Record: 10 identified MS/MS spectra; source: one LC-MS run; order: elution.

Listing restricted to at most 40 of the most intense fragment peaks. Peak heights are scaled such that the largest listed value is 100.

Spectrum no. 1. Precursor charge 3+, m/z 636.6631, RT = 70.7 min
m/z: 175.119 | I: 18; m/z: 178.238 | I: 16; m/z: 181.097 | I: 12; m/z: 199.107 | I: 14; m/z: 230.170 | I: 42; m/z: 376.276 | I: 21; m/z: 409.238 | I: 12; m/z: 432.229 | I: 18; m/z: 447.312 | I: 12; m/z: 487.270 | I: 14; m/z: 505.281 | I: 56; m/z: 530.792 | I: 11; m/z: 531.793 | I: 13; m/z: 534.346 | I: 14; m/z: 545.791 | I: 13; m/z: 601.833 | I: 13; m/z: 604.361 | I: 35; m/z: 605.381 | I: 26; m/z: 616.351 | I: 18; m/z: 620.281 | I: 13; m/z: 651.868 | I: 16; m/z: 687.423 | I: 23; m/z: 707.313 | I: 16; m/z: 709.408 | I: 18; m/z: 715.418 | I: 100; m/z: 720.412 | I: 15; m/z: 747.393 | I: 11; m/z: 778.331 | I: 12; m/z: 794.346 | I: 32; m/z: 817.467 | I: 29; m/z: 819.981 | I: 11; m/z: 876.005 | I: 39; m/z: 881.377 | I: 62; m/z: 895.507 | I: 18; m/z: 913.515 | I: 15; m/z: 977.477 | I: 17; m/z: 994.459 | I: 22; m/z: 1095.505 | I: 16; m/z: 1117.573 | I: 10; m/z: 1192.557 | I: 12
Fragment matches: {"175.12": "y1", "181.10": "internal TP-H2O", "199.11": "internal TP", "230.17": "cleaved tag", "487.27": "b3-H2O", "505.28": "b3", "620.28": "y5", "687.42": "a5", "707.31": "y6", "715.42": "b5", "794.35": "y7", "881.38": "y8", "895.51": "b7-H2O", "913.52": "b7", "994.46": "y9", "1095.51": "y10", "1192.56": "y11"}
Rank 1: [+229.1629]-SSTPLPTISSSAENMR at M+1
Reliability: 99%

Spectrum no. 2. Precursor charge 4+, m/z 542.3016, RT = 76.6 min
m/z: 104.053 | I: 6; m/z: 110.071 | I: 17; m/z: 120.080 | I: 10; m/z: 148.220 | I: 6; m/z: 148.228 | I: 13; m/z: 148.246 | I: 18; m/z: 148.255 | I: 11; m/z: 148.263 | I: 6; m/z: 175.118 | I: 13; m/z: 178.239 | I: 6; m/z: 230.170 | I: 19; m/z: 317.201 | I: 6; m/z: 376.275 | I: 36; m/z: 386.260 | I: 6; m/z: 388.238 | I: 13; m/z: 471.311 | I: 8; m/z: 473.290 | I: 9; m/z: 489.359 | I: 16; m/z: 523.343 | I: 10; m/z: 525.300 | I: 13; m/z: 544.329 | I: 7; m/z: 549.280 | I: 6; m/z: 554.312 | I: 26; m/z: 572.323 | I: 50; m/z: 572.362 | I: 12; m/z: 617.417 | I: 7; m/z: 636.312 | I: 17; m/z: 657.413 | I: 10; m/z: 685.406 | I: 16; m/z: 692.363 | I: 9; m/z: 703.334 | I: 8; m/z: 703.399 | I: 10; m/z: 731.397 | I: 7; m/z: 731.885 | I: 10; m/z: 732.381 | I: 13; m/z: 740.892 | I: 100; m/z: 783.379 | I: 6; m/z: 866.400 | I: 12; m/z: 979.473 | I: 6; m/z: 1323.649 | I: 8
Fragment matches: {"120.08": "Imm-F", "175.12": "y1", "230.17": "cleaved tag", "317.20": "b1", "388.24": "b2", "544.33": "a4", "549.28": "y4", "554.31": "b4-H2O", "572.32": "b4", "636.31": "y5", "657.41": "a5", "685.41": "b5", "692.36": "y9++", "731.89": "y10-H2O++", "732.38": "y10-NH3++", "740.89": "y10++", "783.38": "y6"}
Rank 1: [+229.1629]-SAPSIPK[+229.1629]ENFSC[+57.0215]LTR at M+1
Reliability: 99%

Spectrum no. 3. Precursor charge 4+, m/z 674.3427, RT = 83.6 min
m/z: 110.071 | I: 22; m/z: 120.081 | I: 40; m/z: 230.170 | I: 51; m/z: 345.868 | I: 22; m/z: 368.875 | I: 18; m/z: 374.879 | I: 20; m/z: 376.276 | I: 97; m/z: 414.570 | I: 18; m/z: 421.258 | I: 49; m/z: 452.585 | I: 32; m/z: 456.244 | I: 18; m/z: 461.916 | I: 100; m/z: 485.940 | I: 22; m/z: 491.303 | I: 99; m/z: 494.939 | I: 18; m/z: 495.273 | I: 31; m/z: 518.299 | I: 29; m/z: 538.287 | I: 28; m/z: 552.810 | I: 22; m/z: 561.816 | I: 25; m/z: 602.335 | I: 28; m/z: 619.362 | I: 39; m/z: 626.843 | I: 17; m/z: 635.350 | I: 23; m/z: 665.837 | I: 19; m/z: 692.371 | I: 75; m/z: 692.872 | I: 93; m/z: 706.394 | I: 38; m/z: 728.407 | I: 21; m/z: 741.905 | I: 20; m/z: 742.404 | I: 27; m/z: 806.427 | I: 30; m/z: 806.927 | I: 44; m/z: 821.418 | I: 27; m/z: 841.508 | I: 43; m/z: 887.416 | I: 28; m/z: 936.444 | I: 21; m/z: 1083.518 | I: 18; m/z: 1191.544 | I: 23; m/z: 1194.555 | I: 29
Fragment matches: {"110.07": "Imm-H", "120.08": "Imm-F", "230.17": "cleaved tag", "345.87": "b7+++", "374.88": "b8+++", "376.28": "y1", "421.26": "b5++", "456.24": "internal IINN[+0.9840]", "461.92": "b10+++", "491.30": "y2", "494.94": "b11+++", "495.27": "b11+++ 13C", "518.30": "b7++", "552.81": "b8-H2O++", "561.82": "b8++", "602.34": "y3-NH3", "619.36": "y3", "635.35": "b9++", "692.37": "b10++", "692.87": "b10++ 13C", "706.39": "y4", "741.91": "b11++", "742.40": "b11++ 13C", "806.43": "b12++", "806.93": "b12++ 13C", "821.42": "y5", "841.51": "b5", "936.44": "y6", "1083.52": "y7", "1194.56": "y8-H2O"}
Rank 1: [+229.1629]-RIINN[+0.9840]GHSFNVEFDDSQDK[+229.1629]
Reliability: 95%

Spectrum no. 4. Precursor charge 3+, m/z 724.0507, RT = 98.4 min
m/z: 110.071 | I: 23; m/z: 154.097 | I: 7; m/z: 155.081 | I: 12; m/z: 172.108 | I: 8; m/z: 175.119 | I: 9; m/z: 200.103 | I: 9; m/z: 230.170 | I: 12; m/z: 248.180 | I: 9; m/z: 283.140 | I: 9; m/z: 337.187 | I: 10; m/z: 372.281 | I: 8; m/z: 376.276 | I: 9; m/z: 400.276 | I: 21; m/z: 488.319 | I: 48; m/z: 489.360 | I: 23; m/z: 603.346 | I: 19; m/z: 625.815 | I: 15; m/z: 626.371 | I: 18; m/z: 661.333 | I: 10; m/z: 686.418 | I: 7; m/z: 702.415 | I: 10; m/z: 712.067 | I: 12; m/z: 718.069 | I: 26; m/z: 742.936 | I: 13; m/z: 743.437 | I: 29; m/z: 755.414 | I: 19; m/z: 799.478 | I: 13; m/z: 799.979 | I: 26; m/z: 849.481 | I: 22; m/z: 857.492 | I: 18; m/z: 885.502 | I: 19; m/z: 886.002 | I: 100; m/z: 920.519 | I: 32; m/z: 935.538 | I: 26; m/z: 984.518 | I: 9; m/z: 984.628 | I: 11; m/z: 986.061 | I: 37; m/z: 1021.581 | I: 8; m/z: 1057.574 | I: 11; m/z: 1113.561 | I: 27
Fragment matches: {"110.07": "Imm-H", "175.12": "y1", "230.17": "cleaved tag", "372.28": "a2", "400.28": "b2", "488.32": "y4", "603.35": "y5", "625.82": "b9++", "626.37": "b4", "661.33": "b10++", "702.42": "y6", "755.41": "b5", "849.48": "y7", "920.52": "y8", "984.52": "b7", "1057.57": "y9", "1113.56": "b8"}
Rank 1: [+229.1629]-GLPEEQTEHAFVN[+0.9840]VLTR
Reliability: 99%

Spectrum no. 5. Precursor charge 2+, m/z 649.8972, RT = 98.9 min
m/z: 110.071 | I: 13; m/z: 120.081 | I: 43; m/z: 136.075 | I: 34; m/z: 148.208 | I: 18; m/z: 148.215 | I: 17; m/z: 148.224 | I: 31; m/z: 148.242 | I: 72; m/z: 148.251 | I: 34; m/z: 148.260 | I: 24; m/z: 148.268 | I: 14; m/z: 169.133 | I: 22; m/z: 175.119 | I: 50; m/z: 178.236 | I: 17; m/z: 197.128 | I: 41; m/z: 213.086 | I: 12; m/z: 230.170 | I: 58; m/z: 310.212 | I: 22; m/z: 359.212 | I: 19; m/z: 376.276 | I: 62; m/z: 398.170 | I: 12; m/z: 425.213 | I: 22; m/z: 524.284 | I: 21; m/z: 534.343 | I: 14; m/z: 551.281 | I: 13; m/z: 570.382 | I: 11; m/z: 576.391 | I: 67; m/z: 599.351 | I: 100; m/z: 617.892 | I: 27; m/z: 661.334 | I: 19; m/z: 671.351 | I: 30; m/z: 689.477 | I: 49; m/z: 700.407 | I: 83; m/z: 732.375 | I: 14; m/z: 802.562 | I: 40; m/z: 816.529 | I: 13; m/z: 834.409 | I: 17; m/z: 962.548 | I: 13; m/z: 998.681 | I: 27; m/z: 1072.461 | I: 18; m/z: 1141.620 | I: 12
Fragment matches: {"230.17": "cleaved tag", "310.21": "internal PVL", "376.28": "y1", "398.17": "b4", "576.39": "y3", "689.48": "y4", "802.56": "y5", "998.68": "y7"}
Rank 1: NADPVLISLK[+229.1629]
Reliability: 99%

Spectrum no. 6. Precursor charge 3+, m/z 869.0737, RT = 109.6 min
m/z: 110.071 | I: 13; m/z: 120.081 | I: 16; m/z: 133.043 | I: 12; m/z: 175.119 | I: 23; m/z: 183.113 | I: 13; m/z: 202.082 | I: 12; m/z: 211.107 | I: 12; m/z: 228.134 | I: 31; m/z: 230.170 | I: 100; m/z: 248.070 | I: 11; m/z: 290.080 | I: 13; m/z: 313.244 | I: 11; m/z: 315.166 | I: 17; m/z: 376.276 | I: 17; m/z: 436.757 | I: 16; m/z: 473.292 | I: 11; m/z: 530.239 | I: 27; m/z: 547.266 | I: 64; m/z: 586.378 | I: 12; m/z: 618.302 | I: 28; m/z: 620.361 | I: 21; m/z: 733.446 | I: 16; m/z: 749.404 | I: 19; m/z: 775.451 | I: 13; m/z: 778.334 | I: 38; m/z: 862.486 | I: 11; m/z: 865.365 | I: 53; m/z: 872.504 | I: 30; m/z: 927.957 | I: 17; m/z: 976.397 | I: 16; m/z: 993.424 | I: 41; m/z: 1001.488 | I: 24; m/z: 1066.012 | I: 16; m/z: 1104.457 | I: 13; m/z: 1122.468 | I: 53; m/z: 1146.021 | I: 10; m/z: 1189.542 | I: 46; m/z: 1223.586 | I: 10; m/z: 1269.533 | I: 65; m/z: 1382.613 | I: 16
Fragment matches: {"120.08": "Imm-F", "133.04": "Imm-C(cam)", "175.12": "y1", "202.08": "internal NS", "211.11": "b2-NH3", "228.13": "b2", "230.17": "cleaved tag", "248.07": "internal SC[+57.0215]", "290.08": "internal C[+57.0215]E", "315.17": "b3", "473.29": "internal DK[+229.1629]", "530.24": "y5-NH3", "547.27": "y5", "586.38": "internal DK[+229.1629]I", "618.30": "y6", "620.36": "internal FDK[+229.1629]", "733.45": "internal FDK[+229.1629]I", "749.40": "internal EFDK[+229.1629]", "778.33": "y7", "865.37": "y8", "927.96": "y14++", "976.40": "y9-NH3", "993.42": "y9", "1001.49": "y15++", "1066.01": "y16++", "1104.46": "y10-H2O", "1122.47": "y10", "1146.02": "y17++", "1189.54": "y18++", "1223.59": "b8", "1269.53": "y11", "1382.61": "y12"}
Rank 1: INSC[+57.0215]EFDK[+229.1629]IFEQSC[+57.0215]APGSMR
Reliability: 99%

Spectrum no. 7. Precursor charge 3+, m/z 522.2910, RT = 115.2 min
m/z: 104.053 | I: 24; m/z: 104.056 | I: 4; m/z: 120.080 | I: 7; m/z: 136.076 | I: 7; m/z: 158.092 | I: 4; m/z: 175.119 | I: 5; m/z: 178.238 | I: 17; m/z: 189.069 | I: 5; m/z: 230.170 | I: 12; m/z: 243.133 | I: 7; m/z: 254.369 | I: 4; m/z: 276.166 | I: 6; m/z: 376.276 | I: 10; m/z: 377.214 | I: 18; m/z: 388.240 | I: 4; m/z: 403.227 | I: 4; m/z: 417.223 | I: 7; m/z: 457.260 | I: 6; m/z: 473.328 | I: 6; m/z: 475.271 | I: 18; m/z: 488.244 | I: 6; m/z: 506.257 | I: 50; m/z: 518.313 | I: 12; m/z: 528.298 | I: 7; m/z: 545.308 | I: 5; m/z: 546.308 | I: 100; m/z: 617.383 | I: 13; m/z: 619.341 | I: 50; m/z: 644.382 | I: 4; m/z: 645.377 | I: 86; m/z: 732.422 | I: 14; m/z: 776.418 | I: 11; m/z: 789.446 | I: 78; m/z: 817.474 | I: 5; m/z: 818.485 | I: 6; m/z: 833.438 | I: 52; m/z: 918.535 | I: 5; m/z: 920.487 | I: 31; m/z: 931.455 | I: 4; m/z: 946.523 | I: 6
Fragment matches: {"104.05": "Imm-M", "158.09": "y1-NH3", "175.12": "y1", "189.07": "internal MG", "230.17": "cleaved tag", "243.13": "internal IE", "276.17": "y2", "377.21": "y3", "388.24": "b2", "457.26": "b3-H2O", "475.27": "b3", "488.24": "y4-H2O", "506.26": "y4", "518.31": "a4", "528.30": "b4-H2O", "546.31": "b4", "617.38": "a5", "619.34": "y5", "645.38": "b5", "732.42": "y6", "776.42": "b6", "789.45": "y7", "833.44": "b7", "920.49": "y8", "946.52": "b8"}
Rank 1: [+229.1629]-ASSAVMGLIETTR
Reliability: 99%

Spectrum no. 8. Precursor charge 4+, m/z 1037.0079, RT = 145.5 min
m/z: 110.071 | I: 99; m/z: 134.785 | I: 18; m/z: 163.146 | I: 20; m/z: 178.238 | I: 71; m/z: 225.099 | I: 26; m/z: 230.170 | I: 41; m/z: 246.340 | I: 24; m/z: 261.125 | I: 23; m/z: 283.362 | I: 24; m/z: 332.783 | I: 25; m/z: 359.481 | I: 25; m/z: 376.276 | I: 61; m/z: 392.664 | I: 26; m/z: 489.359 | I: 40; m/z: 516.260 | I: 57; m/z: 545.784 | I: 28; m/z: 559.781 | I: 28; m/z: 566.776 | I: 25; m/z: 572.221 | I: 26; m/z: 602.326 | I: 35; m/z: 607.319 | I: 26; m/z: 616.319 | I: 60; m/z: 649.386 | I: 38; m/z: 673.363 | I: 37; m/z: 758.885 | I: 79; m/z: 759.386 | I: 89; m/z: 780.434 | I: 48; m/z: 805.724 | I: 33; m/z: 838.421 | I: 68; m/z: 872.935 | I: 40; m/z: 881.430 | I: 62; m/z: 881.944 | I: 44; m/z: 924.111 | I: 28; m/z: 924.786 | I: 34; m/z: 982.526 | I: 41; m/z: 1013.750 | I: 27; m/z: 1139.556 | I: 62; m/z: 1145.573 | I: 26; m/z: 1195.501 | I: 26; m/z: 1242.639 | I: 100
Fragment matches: {"110.07": "Imm-H", "230.17": "cleaved tag", "261.13": "internal PY", "376.28": "y1", "489.36": "y2", "516.26": "b6++", "559.78": "b7++", "607.32": "b8-H2O++", "616.32": "b8++", "649.39": "y3", "758.89": "b11++", "759.39": "b11++ 13C", "780.43": "y4", "881.43": "b14++", "924.11": "b22+++", "982.53": "y6", "1242.64": "y8"}
Rank 1: [+229.1629]-C[+57.0215]REEVQSLLGDGTSITWDHLDQMPYTTMC[+57.0215]IK[+229.1629] at M+2
Reliability: 90%

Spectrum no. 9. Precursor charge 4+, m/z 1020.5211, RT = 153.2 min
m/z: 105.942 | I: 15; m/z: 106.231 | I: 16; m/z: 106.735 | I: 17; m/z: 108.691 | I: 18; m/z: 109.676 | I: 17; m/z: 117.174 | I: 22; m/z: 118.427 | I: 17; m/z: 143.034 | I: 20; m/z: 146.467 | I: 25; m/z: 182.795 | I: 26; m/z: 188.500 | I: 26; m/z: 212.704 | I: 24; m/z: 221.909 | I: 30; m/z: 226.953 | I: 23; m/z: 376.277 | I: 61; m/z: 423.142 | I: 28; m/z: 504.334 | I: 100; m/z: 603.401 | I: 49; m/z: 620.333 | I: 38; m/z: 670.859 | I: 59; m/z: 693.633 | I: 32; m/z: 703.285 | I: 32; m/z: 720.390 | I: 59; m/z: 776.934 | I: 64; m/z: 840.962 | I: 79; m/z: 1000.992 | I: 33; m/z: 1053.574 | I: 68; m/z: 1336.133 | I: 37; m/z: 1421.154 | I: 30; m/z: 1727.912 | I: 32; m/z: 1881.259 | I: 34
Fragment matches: {"376.28": "y1", "504.33": "y2", "603.40": "y3", "620.33": "b8++", "670.86": "b9++", "720.39": "b10++", "776.93": "b11++", "840.96": "b12++", "1000.99": "b14++", "1053.57": "y7", "1336.13": "b22++"}
Rank 1: [+229.1629]-SREVFDYLTVLQC[+57.0215]C[+57.0215]PTSDGAAAAVLASDTFVQK[+229.1629] at M+1
Reliability: 90%

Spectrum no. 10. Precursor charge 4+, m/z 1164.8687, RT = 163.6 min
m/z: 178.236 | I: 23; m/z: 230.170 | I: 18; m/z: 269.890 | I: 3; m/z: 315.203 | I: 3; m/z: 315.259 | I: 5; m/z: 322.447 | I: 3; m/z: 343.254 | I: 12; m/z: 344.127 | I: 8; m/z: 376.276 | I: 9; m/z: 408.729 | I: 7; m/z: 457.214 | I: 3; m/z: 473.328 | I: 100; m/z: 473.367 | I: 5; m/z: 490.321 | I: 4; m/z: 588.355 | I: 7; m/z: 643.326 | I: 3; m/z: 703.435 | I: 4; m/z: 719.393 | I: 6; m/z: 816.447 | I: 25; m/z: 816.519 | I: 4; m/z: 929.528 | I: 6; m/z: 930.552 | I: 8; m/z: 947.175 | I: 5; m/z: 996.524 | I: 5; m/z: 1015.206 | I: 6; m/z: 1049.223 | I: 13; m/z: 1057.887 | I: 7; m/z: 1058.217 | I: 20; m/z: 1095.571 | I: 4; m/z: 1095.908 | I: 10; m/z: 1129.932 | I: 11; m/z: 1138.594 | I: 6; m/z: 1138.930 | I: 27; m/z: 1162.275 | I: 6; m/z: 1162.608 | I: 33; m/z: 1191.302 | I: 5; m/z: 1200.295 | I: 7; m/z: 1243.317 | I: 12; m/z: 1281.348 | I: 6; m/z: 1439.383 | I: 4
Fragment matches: {"230.17": "cleaved tag", "315.26": "a1", "343.25": "b1", "344.13": "internal PMD", "376.28": "y1", "408.73": "y5++", "457.21": "internal LPMD", "473.33": "y2", "490.32": "b2", "588.36": "y3", "703.44": "b5", "719.39": "y4", "816.45": "y5", "816.52": "b6", "929.53": "y6", "930.55": "b7", "1057.89": "b24+++", "1058.22": "b24+++ 13C", "1095.57": "b25+++", "1095.91": "b25+++ 13C", "1138.59": "b26+++", "1138.93": "b26+++ 13C", "1162.28": "b27+++", "1162.61": "b27+++ 13C"}
Rank 1: [+229.1629]-IFVGGLNPEATEEK[+229.1629]IREYFGEFGEIEAIELPMDPK[+229.1629] at M+1
Reliability: 90%

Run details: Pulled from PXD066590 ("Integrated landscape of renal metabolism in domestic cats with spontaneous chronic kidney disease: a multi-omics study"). The sample is from Felis catus. The study profiles metabolic reprogramming in the kidneys of domestic cats with spontaneous chronic kidney disease, comparing healthy controls, early-stage (IRIS 1/2) and late-stage (IRIS 3/4) CKD. Renal cortex and medulla proteomes were measured with TMT 6-plex multiplexing, with pooled reference channels in every set, alongside serum metabolomics and tissue RNA-seq. Digest: trypsin. Note that the instrument was Orbitrap Fusion Lumos.